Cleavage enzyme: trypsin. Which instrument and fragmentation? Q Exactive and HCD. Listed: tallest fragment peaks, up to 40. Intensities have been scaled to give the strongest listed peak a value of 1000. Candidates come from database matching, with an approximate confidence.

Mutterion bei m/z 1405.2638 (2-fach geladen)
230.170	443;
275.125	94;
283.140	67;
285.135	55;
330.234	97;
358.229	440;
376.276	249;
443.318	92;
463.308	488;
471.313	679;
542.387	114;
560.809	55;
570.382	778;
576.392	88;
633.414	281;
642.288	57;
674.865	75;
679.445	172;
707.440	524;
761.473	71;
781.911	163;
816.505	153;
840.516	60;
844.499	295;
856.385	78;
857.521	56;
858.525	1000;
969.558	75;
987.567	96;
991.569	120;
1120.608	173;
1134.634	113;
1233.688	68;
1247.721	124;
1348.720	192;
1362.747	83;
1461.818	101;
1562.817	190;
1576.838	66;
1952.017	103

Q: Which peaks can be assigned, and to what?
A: tag ion (230.170), int HH (275.125), int PQG (283.140), int HF (285.135), a1 (330.234), b1 (358.229), y1 (376.276), a2 (443.318), y2 (463.308), b2 (471.313), a3 (542.387), b3 (570.382), y3 (576.392), y4 (633.414), a4 (679.445), b4 (707.440), y5 (761.473), b11^2 (781.911), a5 (816.505), y6-H2O (840.516), b5 (844.499), y6 (858.525), y7-H2O (969.558), y7 (987.567), b6 (991.569), b7 (1120.608), y8 (1134.634), b8 (1233.688), y9 (1247.721), b9 (1348.720), y10 (1362.747), y11 (1461.818), b11 (1562.817), y12 (1576.838), b14 (1952.017)

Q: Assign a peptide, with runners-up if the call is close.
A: [TMT6plex]-QLVHHFEIDVDIFEPQGISK[TMT6plex]
Confidence: 99%